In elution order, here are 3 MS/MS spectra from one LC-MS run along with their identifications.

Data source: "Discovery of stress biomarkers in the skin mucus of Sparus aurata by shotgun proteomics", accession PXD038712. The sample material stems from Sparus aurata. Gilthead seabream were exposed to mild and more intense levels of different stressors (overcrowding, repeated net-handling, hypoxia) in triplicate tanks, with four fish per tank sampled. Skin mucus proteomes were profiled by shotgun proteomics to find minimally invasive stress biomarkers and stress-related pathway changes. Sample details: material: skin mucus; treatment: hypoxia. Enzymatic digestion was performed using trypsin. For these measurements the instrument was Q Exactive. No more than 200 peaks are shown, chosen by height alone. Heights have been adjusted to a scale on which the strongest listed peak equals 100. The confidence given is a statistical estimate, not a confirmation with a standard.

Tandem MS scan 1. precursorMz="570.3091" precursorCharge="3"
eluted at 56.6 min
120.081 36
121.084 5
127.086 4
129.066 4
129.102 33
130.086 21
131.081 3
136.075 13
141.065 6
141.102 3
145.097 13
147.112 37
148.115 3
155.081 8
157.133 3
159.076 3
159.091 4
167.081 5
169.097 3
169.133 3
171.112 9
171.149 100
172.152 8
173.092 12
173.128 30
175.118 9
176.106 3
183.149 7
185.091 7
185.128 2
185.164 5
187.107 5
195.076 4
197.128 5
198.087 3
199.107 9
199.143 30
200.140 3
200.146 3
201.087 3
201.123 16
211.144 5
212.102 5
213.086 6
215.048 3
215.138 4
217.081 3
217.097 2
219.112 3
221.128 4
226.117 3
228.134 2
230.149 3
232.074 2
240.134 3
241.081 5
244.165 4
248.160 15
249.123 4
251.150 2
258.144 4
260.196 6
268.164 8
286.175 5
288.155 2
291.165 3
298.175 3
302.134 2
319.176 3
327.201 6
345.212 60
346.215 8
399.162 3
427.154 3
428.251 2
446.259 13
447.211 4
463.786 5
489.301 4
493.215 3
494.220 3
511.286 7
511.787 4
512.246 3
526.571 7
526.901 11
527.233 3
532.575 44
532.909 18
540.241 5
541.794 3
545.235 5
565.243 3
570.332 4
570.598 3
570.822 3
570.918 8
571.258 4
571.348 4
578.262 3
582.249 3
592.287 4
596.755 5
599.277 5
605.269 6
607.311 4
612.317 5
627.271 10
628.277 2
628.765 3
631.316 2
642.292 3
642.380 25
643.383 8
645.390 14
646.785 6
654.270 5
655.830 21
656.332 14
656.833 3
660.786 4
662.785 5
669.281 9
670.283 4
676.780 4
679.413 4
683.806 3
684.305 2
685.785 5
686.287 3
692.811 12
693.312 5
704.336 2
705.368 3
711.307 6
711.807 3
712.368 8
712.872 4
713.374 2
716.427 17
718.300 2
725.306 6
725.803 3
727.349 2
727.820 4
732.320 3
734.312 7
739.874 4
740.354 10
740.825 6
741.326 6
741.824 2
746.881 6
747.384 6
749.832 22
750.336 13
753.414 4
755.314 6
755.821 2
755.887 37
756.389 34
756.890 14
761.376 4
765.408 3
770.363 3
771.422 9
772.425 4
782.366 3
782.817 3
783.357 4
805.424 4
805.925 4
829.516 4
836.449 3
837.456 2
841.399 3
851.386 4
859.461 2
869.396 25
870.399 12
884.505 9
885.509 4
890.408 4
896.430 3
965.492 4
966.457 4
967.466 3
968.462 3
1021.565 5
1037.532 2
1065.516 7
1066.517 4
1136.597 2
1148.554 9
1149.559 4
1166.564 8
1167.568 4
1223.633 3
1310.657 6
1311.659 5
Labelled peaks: y1 +K at 147.11, y2 +T at 248.16, y3 +P at 345.21, y4 +T at 446.26, y6 +PV at 642.38, y7 +E at 771.42, y8 +L at 884.51, y9 +H at 1021.57, y9++ at 511.29, y10 +D at 1136.60, y11 +S at 1223.63, y11++ at 612.32, y12 +S at 1310.66, y12++ at 655.83, y13++ +I at 712.37, y14++ +S at 755.89, y15++ +V at 805.42, b2 +VV at 199.14, b3 +S at 286.18, y1-H2O at 129.10, y1-NH3 at 130.09, y2-H2O at 230.15, y3-H2O at 327.20, y4-H2O at 428.25, y7-H2O at 753.41, y14-H2O++ at 746.88, b3-H2O at 268.16, a2 at 171.15, int. VS-H2O at 169.10, int. PV-CO at 169.13, int. TP-CO at 171.11, int. SI-CO at 173.13, int. VS at 187.11, int. PV at 197.13, int. TP at 199.11, int. SI at 201.12, int. HL at 251.15, int. SIS at 288.16, int. PVT at 298.18, int. SSDH at 427.15, y1 M+1 at 148.12, a2 M+1 at 172.15, b2 M+1 at 200.15, y3 M+1 at 346.22, y9++ M+1 at 511.79, y6 M+1 at 643.38, y12++ M+1 at 656.33, y12++ M+2 at 656.83, y13++ M+1 at 712.87, y13++ M+2 at 713.37, y14-H2O++ M+1 at 747.38, y14++ M+1 at 756.39, y14++ M+2 at 756.89, y7 M+1 at 772.43, y15++ M+1 at 805.93, y8 M+1 at 885.51, y12 M+1 at 1311.66
Rank 1: VVSISSDHLEPVTPTK
Probability correct: 99%
Precursor error: +0.7 ppm

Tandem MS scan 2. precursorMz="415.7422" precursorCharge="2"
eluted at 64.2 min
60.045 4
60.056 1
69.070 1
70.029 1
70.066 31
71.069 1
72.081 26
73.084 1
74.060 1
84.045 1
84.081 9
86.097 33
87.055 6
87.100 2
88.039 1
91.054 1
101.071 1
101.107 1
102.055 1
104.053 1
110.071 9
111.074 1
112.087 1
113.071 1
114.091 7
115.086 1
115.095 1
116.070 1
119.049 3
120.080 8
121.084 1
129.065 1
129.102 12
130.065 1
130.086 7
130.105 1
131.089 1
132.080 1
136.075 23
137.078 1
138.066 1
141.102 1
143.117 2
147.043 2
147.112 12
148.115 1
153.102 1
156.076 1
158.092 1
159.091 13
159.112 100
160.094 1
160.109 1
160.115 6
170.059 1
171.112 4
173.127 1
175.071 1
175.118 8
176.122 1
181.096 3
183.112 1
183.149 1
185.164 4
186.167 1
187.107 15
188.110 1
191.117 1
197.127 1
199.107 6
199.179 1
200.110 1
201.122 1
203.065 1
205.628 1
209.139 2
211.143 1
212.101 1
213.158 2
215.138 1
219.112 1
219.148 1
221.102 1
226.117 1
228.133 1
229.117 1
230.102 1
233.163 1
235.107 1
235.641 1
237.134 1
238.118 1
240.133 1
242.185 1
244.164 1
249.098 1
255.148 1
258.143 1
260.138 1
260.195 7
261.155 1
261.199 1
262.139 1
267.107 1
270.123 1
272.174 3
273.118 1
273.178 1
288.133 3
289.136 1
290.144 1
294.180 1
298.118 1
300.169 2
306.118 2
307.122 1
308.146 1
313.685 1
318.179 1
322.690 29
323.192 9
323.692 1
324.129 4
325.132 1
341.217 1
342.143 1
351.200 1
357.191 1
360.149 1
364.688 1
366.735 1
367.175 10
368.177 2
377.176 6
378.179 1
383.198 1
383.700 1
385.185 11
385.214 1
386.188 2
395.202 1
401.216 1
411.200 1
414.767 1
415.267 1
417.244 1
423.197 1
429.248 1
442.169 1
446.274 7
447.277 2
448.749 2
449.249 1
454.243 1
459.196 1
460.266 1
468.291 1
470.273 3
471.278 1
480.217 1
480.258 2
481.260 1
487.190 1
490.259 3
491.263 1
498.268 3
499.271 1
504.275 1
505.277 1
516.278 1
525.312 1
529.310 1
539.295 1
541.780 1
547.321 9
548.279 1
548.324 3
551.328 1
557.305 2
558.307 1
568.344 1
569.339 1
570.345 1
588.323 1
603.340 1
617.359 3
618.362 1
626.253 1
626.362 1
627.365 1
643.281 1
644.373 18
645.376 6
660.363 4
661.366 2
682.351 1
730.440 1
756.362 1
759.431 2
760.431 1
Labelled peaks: y1 +R at 175.12, y3 +DS at 377.18, y4 +I at 490.26, y5 +L at 603.34, y6 +G at 660.36, b2 +GL at 171.11, b3 +G at 228.13, b4 +L at 341.22, y1-NH3 at 158.09, y3-NH3 at 360.15, b2-H2O at 153.10, a2 at 143.12, S immonium at 60.05, L/I immonium at 86.10, D immonium at 88.04, R-NH3 immonium at 112.09, L/I immonium M+1 at 87.10, y1 M+1 at 176.12, y3 M+1 at 378.18, y4 M+1 at 491.26, y6 M+1 at 661.37
Rank 1: GLGLIDSR
Probability correct: 90%
Precursor error: +4.9 ppm

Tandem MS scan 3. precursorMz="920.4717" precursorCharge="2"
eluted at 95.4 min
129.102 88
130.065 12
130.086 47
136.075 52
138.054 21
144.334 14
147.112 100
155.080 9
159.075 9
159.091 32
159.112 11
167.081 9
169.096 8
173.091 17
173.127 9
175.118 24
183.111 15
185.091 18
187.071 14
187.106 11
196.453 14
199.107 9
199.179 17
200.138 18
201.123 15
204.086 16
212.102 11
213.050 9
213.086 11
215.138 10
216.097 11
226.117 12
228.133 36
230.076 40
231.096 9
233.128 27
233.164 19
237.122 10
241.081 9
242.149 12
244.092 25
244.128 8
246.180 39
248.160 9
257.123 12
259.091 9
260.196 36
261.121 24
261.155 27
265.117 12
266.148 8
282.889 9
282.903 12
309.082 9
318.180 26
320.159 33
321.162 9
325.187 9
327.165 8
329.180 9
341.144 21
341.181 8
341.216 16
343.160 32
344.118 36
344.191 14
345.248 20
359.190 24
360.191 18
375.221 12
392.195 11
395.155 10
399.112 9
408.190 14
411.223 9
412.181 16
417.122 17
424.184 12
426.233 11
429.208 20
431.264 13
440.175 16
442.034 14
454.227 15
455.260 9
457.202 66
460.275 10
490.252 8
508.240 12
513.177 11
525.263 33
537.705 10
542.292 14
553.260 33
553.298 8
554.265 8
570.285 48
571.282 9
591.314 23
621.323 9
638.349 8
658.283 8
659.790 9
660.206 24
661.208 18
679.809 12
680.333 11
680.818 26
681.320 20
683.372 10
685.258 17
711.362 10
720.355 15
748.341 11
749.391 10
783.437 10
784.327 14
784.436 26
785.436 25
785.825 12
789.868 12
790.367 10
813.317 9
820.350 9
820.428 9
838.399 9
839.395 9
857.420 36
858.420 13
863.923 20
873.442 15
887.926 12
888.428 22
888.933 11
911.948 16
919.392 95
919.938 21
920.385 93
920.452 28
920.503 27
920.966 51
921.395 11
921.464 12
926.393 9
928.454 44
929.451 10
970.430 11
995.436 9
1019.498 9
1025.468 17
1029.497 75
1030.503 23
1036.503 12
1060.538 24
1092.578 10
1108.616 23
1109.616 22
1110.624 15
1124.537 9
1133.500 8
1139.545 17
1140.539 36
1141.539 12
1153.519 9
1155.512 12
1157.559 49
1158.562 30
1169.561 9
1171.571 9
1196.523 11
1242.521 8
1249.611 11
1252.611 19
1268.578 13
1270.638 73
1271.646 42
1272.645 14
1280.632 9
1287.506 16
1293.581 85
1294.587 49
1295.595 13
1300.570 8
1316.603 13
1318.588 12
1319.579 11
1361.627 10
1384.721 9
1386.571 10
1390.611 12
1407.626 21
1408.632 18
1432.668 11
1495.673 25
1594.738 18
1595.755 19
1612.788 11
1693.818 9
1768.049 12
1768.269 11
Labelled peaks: y1 +K at 147.11, y2 +V at 246.18, y3 +V at 345.25, y4 +D at 460.28, y5 +M at 591.31, y6 +E at 720.36, y7 +H at 857.42, y8 +A at 928.45, y9 +T at 1029.50, y10 +Q at 1157.56, y11 +L at 1270.64, y13++ +NL at 749.39, y14 +D at 1612.79, y15++ +N at 863.92, b2 +IN at 228.13, b3 +D at 343.16, b4 +N at 457.20, b5 +L at 570.29, b6 +L at 683.37, b11 at 1249.61, b13 +MD at 1495.67, b13++ at 748.34, b14 +V at 1594.74, b15 +V at 1693.82, y1-H2O at 129.10, y1-NH3 at 130.09, y10-H2O at 1139.55, y10-NH3 at 1140.54, b4-NH3 at 440.18, b5-NH3 at 553.26, b15-H2O++ at 838.40, a2 at 200.14, a4 at 429.21, a5 at 542.29, p-NH3++ at 911.95, int. NLL at 341.22, int. NDN at 344.12, int. HEMD at 513.18, b5-NH3 M+1 at 554.27, y7 M+1 at 858.42, y8 M+1 at 929.45, y9 M+1 at 1030.50, y10-NH3 M+1 at 1141.54, y10 M+1 at 1158.56, y11 M+1 at 1271.65, y11 M+2 at 1272.65, b14 M+1 at 1595.76
Rank 1: INDNLLQTAHEMDVVK
Probability correct: 99%
Precursor error: +5.0 ppm